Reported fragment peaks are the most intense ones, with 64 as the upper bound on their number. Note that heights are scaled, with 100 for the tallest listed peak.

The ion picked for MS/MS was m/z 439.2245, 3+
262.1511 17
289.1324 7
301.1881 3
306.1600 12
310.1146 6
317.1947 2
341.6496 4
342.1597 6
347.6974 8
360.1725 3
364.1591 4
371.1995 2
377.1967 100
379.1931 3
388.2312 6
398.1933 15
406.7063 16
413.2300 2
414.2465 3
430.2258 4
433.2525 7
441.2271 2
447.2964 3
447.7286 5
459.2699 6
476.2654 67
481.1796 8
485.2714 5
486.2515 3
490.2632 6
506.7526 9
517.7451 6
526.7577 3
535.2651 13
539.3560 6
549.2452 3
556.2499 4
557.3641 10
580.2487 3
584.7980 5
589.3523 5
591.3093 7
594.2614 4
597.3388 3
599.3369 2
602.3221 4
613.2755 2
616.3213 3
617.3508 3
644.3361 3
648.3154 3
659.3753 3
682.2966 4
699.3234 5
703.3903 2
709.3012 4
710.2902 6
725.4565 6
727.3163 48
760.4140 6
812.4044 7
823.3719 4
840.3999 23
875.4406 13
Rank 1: FVGHDGNIVAMR
Estimated probability: 0.99
Alternative assignments: none
Mods: none
Formula: C57H90N18O16S
Calculated monoisotopic mass: 1314.6503 Da
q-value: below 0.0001
From protein: Transketolase (tkt, Q1CVV7)
Protein positions: 639-650
Species: Myxococcus xanthus
Observed mass: 1314.652 Da
Residues whose order the peaks leave open: M11-R12
Peak assignments: 377.1967 = y3; 476.2654 = y4; 727.3163 = b7; 840.3999 = b8; 875.4406 = y8; 535.2651 = y10^2; 306.1600 = y2; 506.7526 = y9^2; 289.1324 = y2-NH3; 812.4044 = a8; 710.2902 = b7-NH3; 310.1146 = int. GHD; 760.4140 = y7; 589.3523 = y5; 584.7980 = y11^2; 699.3234 = a7; 709.3012 = b7-H2O; 556.2499 = b5; 823.3719 = b8-NH3; 364.1591 = b7^2; 360.1725 = y3-NH3; 703.3903 = y6; 413.2300 = a4; 613.2755 = b6; 441.2271 = b4

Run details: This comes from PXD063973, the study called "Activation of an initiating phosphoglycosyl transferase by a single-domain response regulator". Material from Myxococcus xanthus DK 1622 was analysed. Sample details: strain: DK1622 background; material: cells. Proteins were cut into peptides with trypsin. MS/MS on Orbitrap Exploris 480, fragmentation by HCD.